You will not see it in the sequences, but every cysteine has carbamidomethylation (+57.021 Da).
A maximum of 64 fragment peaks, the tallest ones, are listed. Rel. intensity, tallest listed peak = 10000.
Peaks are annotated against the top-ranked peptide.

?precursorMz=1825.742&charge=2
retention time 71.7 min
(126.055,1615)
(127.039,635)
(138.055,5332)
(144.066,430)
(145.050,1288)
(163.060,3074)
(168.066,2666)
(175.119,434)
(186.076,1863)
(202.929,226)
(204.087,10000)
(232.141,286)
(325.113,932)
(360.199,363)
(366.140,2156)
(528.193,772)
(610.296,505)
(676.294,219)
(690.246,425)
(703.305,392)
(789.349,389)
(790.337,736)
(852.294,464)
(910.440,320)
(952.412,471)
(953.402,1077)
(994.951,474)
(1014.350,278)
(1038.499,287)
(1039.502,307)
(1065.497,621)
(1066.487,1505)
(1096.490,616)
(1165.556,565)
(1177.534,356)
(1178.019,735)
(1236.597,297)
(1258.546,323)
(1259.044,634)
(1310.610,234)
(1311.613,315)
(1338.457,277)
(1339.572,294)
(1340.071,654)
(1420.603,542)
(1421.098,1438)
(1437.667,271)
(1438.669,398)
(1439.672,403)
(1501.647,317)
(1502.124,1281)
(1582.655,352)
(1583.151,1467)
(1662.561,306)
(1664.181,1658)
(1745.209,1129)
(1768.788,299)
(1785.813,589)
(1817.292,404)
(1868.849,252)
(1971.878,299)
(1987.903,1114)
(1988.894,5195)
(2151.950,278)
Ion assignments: none made
ID: unknown
Measured neutral mass: 3649.469 Da

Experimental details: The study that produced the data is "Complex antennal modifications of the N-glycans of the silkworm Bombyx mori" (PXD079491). The analysed material came from Bombyx mori. The study characterises the N-glycome and N-glycoproteome of the silkworm Bombyx mori larvae and pupae, including virus-susceptible and virus-resistant strains, and finds glucuronylated and phosphorylcholine-modified glycans. The deposited run is a HILIC-enriched tryptic glycopeptide sample used to identify which proteins carry these glycans. The sample: extract: HILIC glycopeptide enrichment, trypsin in-solution digest. Digestion protease: trypsin. Run on Q Exactive HF, fragmented with HCD.